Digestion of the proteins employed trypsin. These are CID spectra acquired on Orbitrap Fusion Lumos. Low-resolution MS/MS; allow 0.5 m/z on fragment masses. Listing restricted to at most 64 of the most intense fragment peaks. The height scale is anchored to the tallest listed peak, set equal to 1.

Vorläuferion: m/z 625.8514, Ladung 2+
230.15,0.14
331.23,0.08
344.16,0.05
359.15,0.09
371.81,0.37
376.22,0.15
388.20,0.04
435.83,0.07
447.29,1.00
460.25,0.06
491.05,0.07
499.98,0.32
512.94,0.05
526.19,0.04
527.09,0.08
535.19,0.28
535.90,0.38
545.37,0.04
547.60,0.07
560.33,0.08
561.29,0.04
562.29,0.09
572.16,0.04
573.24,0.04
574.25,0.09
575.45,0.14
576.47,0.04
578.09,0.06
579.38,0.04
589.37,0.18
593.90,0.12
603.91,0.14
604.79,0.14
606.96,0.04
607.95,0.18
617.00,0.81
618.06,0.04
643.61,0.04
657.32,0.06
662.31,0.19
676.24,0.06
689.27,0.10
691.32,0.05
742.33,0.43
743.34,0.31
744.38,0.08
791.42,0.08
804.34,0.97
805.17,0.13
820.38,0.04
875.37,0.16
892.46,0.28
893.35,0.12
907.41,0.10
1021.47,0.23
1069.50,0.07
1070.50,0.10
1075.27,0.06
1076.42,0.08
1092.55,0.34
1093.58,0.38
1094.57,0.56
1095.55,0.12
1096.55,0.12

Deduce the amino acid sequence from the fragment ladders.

Precursor: m/z 625.8514; charge: 2+; neutral mass: 1249.688 Da.

y ions in order from the C-terminus, measured from water plus a proton (19.018):
y1 376.22: +357.20 = K(+229.16)
y2 447.29: +71.07 = A
y3 575.45: +128.16 = Q
y4 662.31: +86.86 = S
y5 791.42: +129.11 = E
y6 892.46: +101.04 = T
From the end of the y ladder to the whole peptide (MH+): 358.24 = E with the terminal +229.16

b ladder as read from the N-terminus, with a proton (1.007) as the base:
b1 359.15: +358.14 = E with the terminal +229.16
b2 460.25: +101.10 = T
b3 589.37: +129.12 = E
b4 676.24: +86.87 = S
b5 804.34: +128.10 = Q
b6 875.37: +71.03 = A
(MH+ - H2O) less the final b ion: 357.31 = K(+229.16)

The peptide in the match is (tmt)-ETESQAK(tmt), at 1249.692 Da by calculation.

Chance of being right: 0.99
Peak assignments:
- 376.22: y1+
- 447.29: y2+
- 575.45: y3+
- 662.31: y4+
- 791.42: y5+
- 892.46: y6+
- 359.15: b1+
- 460.25: b2+
- 589.37: b3+
- 676.24: b4+
- 804.34: b5+
- 875.37: b6+
- 331.23: a1+
- 617.00: p-H2O++
- 576.47: y3+ 13C
- 805.17: b5+ 13C
- 893.35: y6+ 13C